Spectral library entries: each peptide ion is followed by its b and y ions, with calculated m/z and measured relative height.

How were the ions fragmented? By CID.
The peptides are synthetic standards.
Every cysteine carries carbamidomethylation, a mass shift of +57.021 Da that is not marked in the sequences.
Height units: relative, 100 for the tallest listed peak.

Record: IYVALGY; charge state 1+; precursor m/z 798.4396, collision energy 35
239.103	2	y(2)+
277.155	5	b(2)+
352.187	2	y(3)+
376.223	6	b(3)+
423.224	5	y(4)+
447.260	20	b(4)+
522.292	7	y(5)+
560.344	35	b(5)+
617.366	100	b(6)+
685.356	4	y(6)+

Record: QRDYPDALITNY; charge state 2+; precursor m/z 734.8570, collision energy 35
285.167	1	b(2)+
296.124	17	y(2)+
397.172	41	y(3)+
400.194	4	b(3)+
423.691	1	b(7)++
480.233	19	b(8)++
510.256	24	y(4)+
536.775	36	b(9)++
563.257	22	b(4)+
587.299	29	b(10)++
623.340	11	y(5)+
644.320	84	b(11)++
660.310	6	b(5)+
670.828	1	y(11)++
694.377	7	y(6)+
775.337	11	b(6)+
846.374	19	b(7)+
906.457	22	y(8)+
959.458	64	b(8)+
1069.520	2	y(9)+
1072.542	100	b(9)+
1173.590	27	b(10)+
1184.547	1	y(10)+

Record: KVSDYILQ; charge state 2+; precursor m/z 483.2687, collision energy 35
147.076	22	y(1)+
228.171	2	b(2)+
260.160	36	y(2)+
315.203	2	b(3)+
373.245	8	y(3)+
410.234	7	b(7)++
430.230	6	b(4)+
536.308	5	y(4)+
593.293	13	b(5)+
651.335	3	y(5)+
706.377	53	b(6)+
738.367	4	y(6)+
819.461	100	b(7)+

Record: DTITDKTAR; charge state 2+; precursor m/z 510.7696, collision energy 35
175.119	5	y(1)+
217.082	8	b(2)+
238.153	1	y(4)++
246.156	4	y(2)+
295.666	2	y(5)++
330.166	5	b(3)+
337.671	2	b(6)++
346.190	15	y(6)++
347.204	20	y(3)+
402.732	55	y(7)++
423.714	2	b(8)++
431.214	9	b(4)+
453.256	100	y(8)++
475.299	42	y(4)+
546.241	6	b(5)+
590.326	28	y(5)+
674.336	5	b(6)+
691.373	74	y(6)+
775.383	2	b(7)+
804.457	13	y(7)+
846.420	3	b(8)+

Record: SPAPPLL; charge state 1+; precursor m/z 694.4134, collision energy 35
342.239	8	y(3)+
353.182	2	b(4)+
439.292	100	y(4)+
510.329	17	y(5)+
563.319	12	b(6)+

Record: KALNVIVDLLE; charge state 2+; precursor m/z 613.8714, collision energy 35
261.145	14	y(2)+
313.223	2	b(3)+
374.229	3	y(3)+
427.266	6	b(4)+
483.803	39	b(9)++
489.255	9	y(4)+
526.335	37	b(5)+
540.345	100	b(10)++
588.324	9	y(5)+
639.419	5	b(6)+
701.408	7	y(6)+
738.487	12	b(7)+
800.476	3	y(7)+
853.514	9	b(8)+
914.519	2	y(8)+
966.598	43	b(9)+
1079.682	22	b(10)+
1098.641	5	y(10)+

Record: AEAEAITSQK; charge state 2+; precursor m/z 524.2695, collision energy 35
201.087	40	b(2)+
272.124	20	b(3)+
275.171	3	y(2)+
324.190	9	y(6)++
362.203	37	y(3)+
401.167	19	b(4)+
424.230	22	y(8)++
463.251	68	y(4)+
472.204	22	b(5)+
488.751	4	y(9)++
576.335	35	y(5)+
585.288	46	b(6)+
647.372	45	y(6)+
686.336	22	b(7)+
773.368	3	b(8)+
776.415	27	y(7)+
847.452	100	y(8)+
901.426	7	b(9)+

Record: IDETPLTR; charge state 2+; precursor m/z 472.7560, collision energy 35
175.119	5	y(1)+
229.118	47	b(2)+
243.655	5	y(4)++
276.167	3	y(2)+
358.161	19	b(3)+
389.251	4	y(3)+
416.214	2	y(7)++
459.209	35	b(4)+
486.303	100	y(4)+
556.261	2	b(5)+
587.351	38	y(5)+
669.345	2	b(6)+
716.394	83	y(6)+
770.393	5	b(7)+
831.421	26	y(7)+

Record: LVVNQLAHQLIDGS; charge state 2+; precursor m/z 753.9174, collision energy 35
278.098	5	y(3)+
312.228	2	b(3)+
385.196	2	y(7)++
391.182	8	y(4)+
420.714	3	y(8)++
426.271	1	b(4)+
438.259	3	b(8)++
477.256	1	y(9)++
502.288	16	b(9)++
504.266	1	y(5)+
541.285	3	y(10)++
554.330	4	b(5)+
558.830	68	b(10)++
598.307	2	y(11)++
615.372	61	b(11)++
632.325	6	y(6)+
647.841	6	y(12)++
667.414	5	b(6)+
672.885	100	b(12)++
697.375	7	y(13)++
701.396	73	b(13)++
738.451	7	b(7)+
769.384	10	y(7)+
840.421	7	y(8)+
875.510	6	b(8)+
953.505	5	y(9)+
1003.568	9	b(9)+
1081.564	1	y(10)+
1116.652	58	b(10)+
1195.607	3	y(11)+
1229.736	47	b(11)+
1294.675	2	y(12)+
1344.763	2	b(12)+

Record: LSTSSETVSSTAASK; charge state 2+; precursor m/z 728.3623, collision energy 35
234.145	5	y(2)+
305.182	8	y(3)+
376.219	8	y(4)+
389.203	2	b(4)+
476.235	2	b(5)+
477.267	10	y(5)+
534.264	2	y(11)++
564.299	35	y(6)+
577.780	1	y(12)++
605.278	10	b(6)+
628.304	25	y(13)++
651.331	100	y(7)+
671.820	6	y(14)++
706.325	8	b(7)+
750.399	34	y(8)+
805.394	13	b(8)+
851.447	54	y(9)+
892.426	5	b(9)+
979.458	2	b(10)+
980.490	29	y(10)+
1067.521	26	y(11)+
1080.505	1	b(11)+
1151.543	2	b(12)+
1154.554	15	y(12)+
1222.580	5	b(13)+
1255.601	9	y(13)+
1309.612	2	b(14)+
1342.633	2	y(14)+

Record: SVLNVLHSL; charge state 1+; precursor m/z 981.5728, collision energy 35
356.193	24	y(3)+
414.235	2	b(4)+
469.277	14	y(4)+
513.303	8	b(5)+
568.345	5	y(5)+
626.387	11	b(6)+
682.388	11	y(6)+
763.446	96	b(7)+
795.472	12	y(7)+
850.478	100	b(8)+

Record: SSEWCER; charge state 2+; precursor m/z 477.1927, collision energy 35
175.119	21	y(1)+
304.162	31	y(2)+
433.677	13	y(6)++
464.192	50	y(3)+
490.193	13	b(4)+
650.271	100	y(4)+
779.314	54	y(5)+

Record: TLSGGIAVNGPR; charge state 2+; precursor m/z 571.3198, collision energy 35
215.139	20	b(2)+
272.172	6	y(2)+
302.171	5	b(3)+
329.193	20	y(3)+
359.193	2	b(4)+
363.716	1	y(7)++
392.227	1	y(8)++
416.214	5	b(5)+
443.236	35	y(4)+
464.254	32	y(10)++
520.796	4	y(11)++
529.298	26	b(6)+
542.305	35	y(5)+
600.335	10	b(7)+
613.342	92	y(6)+
699.404	12	b(8)+
726.426	14	y(7)+
783.447	14	y(8)+
813.446	9	b(9)+
840.469	22	y(9)+
870.468	4	b(10)+
927.501	100	y(10)+